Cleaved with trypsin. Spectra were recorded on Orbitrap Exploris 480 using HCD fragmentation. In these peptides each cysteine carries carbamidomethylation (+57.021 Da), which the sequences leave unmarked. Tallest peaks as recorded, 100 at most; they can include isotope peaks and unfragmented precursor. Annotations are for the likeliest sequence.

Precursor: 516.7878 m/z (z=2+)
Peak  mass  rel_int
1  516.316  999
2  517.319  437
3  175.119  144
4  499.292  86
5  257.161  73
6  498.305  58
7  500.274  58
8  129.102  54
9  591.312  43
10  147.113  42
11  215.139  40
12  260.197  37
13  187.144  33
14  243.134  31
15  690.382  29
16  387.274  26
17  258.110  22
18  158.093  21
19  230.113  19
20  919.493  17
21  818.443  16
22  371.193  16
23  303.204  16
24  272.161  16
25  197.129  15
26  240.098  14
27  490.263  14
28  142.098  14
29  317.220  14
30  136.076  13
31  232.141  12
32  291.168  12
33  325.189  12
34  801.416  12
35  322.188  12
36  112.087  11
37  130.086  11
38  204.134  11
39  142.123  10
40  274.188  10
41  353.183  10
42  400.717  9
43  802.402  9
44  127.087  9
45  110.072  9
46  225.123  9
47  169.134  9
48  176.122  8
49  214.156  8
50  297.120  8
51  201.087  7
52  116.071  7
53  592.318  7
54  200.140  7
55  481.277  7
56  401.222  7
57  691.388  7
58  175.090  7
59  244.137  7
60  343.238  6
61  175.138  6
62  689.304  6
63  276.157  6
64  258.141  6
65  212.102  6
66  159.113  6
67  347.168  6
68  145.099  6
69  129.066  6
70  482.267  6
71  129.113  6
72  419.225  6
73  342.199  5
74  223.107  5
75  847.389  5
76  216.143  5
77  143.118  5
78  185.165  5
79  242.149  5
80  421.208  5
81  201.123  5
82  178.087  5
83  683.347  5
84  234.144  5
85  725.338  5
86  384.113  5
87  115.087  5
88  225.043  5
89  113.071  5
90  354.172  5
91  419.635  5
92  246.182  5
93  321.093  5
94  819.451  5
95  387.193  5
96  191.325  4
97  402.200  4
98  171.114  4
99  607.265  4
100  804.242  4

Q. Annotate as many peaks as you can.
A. 147.113 -> y1 +K; 234.144 -> y2 +S; 291.168 -> y3 +G; 419.225 -> y4 +Q; 490.263 -> y5 +A; 591.312 -> y6 +T; 690.382 -> y7 +V; 818.443 -> y8 +Q; 919.493 -> y9 +T; 215.139 -> b2 +IT; 129.102 -> y1-H2O; 130.086 -> y1-NH3; 402.200 -> y4-NH3; 801.416 -> y8-NH3; 400.717 -> y8-H2O 2+; 197.129 -> b2-H2O; 325.189 -> b3-H2O; 187.144 -> a2; 272.161 -> int VTA; 216.143 -> b2 isotope; 401.222 -> y8-H2O 2+ isotope; 592.318 -> y6 isotope; 691.388 -> y7 isotope; 819.451 -> y8 isotope

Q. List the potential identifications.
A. ITQVTAQGSK
Certainty: very high, 99%

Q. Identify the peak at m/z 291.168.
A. The ion y3 gives the peak at m/z 291.168; it corresponds to the last 3 residues (GSK), charge 1+.

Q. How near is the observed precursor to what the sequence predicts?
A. Computed m/z 516.7878, giving -0.1 ppm error.